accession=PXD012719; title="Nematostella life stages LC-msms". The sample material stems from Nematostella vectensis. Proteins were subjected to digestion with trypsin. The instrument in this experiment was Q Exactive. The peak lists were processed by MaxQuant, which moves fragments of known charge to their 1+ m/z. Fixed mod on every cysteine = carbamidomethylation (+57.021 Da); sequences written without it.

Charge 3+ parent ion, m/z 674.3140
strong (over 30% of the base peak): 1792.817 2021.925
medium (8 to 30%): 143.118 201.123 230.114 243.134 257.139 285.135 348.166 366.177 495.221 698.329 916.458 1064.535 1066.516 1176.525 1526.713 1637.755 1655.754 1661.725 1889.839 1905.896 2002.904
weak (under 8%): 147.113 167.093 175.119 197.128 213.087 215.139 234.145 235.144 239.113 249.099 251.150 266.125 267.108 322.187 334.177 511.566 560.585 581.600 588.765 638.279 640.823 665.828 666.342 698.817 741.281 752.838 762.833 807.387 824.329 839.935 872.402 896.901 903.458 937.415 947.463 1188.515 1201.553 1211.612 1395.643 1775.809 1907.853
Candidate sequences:
1) DLHEMDTLYGRGDKEEL [0.99]
Modified residues: none
Precursor error: -0.3 ppm
Protein match: JmjC domain-containing protein (NEMVEDRAFT_v1g242274, A7S1Y1)
Protein positions: 497-513
Species: Nematostella vectensis
Residues the ladder does not order: T7-L8, G10-E16
Peak assignments: y8 = 903.458; y9 = 1066.516; y11^2+ = 640.823; y12^2+ = 698.329; y13 = 1526.713; y14 = 1655.754; y15 = 1792.817; y15^2+ = 896.901; y16 = 1905.896; b3 = 366.177; b4 = 495.221; b6 = 741.281; b16 = 1889.839; y2-H2O = 243.134; y14-H2O = 1637.755; y15-NH3 = 1775.809; b3-H2O = 348.166; b4-H2O^2+ = 239.113; b7-H2O = 824.329; b8-H2O = 937.415; b14-H2O^2+ = 807.387; b15-NH3^2+ = 872.402; a2 = 201.123; TL-H2O internal = 197.128; TL internal = 215.139; HE-H2O internal = 249.099; LH internal = 251.150; HE internal = 267.108; LYG internal = 334.177